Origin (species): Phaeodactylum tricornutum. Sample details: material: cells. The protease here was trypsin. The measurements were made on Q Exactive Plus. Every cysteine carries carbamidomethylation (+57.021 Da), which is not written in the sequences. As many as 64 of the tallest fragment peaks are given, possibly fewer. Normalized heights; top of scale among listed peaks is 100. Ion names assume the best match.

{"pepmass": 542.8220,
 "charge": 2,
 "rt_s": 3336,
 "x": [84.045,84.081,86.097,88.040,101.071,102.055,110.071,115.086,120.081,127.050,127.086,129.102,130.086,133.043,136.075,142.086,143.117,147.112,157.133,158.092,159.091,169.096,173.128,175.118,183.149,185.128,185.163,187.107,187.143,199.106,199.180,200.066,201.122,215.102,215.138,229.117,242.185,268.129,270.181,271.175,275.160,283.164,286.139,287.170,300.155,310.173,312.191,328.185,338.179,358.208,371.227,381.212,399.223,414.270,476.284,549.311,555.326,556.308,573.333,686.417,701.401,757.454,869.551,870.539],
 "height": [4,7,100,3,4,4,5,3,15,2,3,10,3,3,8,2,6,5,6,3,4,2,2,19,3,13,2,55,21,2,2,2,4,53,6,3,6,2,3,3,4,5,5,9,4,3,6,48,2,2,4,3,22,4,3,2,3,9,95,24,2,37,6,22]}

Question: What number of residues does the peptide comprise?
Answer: 10 residues.

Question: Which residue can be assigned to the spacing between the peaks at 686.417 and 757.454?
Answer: Gap: 71.037 | Match: alanine (A) | Residue mass: 71.037

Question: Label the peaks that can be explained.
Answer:
86.097 imm L/I
88.040 a1+
157.133 int(LA-CO)
158.092 y1-NH3+
173.128 int(SI-CO)
175.118 y1+
185.128 int(LA)
187.107 a2+
199.106 int(PT)
201.122 int(SI)
215.102 b2+
268.129 int(PTS-H2O)
271.175 y2-NH3+
286.139 int(PTS)
287.170 y5++
310.173 b3-H2O+
312.191 int(IPT)
328.185 b3+
358.208 y3-NH3+
371.227 a4+
381.212 b4-H2O+
399.223 b4+
476.284 y4+
555.326 y5-H2O+
556.308 y5-NH3+
573.333 y5+
686.417 y6+
757.454 y7+
870.539 y8+

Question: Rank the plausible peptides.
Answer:
1. DVLAIPTSIR | very high, 99%

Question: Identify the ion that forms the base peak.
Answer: For m/z 86.097, the assignment is imm L/I: the immonium ion of leucine or isoleucine.